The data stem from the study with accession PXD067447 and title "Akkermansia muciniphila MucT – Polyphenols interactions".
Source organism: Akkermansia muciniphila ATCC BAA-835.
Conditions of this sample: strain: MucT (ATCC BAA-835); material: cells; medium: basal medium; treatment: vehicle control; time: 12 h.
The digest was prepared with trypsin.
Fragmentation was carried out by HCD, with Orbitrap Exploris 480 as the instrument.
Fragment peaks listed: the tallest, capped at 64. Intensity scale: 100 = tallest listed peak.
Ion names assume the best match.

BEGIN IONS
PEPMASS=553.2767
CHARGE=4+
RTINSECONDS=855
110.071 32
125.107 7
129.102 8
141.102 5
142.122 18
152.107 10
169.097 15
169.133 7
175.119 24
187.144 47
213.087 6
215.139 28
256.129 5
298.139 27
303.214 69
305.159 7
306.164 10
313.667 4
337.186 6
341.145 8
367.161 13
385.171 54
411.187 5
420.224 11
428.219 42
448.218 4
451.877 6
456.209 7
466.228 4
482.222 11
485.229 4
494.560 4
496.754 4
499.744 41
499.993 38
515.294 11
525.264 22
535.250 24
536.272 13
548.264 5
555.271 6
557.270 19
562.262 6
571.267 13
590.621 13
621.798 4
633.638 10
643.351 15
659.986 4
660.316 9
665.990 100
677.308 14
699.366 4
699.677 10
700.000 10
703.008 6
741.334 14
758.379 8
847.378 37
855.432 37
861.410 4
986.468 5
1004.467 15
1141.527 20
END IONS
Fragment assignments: {"y1 +R": 175.119, "y2 +K": 303.214, "y4 +PD": 515.294, "y5 +Q": 643.351, "y6 +D": 758.379, "y7 +P": 855.432, "y7^2": 428.219, "y8^2 +H": 496.754, "y10^2 +YS": 621.798, "y14^3": 590.621, "y15^3 +E": 633.638, "y16^3 +P": 665.990, "y16^4": 499.744, "y17^3 +T": 699.677, "b2 +LT": 215.139, "y5-NH3^2": 313.667, "y11-H2O^2": 677.308, "a2": 187.144, "int(PD)": 213.087, "int(PDQ)": 341.145, "immonium H": 110.071, "y16^4 M+1": 499.993}
Top candidate: LTPELREEYSHPDQPDKR - 0.99
Mods: none; Molecular formula: C95H148N28O33; Calculated mass: 2209.0764 Da; Share of listed intensity explained: 54%; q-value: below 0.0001; From protein: Sulfatase-modifying factor enzyme-like domain-containing protein (Amuc_1788, B2UMQ0); Position in protein: 327-344; Residues the ladder does not order: L5-E8, Y9-S10, P15-D16